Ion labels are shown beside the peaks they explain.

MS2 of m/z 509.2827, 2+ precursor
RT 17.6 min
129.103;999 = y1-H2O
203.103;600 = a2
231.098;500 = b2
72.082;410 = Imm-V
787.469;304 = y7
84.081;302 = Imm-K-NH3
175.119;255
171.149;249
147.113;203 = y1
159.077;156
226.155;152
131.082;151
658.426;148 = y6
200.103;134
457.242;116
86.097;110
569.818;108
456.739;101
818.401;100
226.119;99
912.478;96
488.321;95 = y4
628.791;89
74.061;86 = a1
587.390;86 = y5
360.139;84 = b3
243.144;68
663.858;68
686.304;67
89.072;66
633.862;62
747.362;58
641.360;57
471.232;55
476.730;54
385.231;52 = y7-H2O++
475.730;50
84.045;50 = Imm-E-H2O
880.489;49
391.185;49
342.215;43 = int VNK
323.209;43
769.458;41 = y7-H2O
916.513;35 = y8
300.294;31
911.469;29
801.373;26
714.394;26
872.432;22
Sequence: TEEAVNKVK
Est. probability: 99%
Modified residues: none; Share of listed intensity explained: 59%; Bond coverage: 6 of 8; Taxon: Mus musculus; Measured neutral mass: 1016.551 Da; Order not shown by the fragments: N6-V8

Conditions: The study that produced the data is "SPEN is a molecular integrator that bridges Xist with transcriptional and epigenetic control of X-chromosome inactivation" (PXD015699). The sample was taken from Mus musculus. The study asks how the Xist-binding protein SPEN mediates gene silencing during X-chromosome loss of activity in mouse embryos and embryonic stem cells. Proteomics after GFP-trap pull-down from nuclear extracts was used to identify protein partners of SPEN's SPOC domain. Recorded for this sample: material: nuclear extract; extract: GFP-trap immunoprecipitate. Protease: trypsin. For these measurements the instrument was Q Exactive HF-X and fragmentation was done by HCD.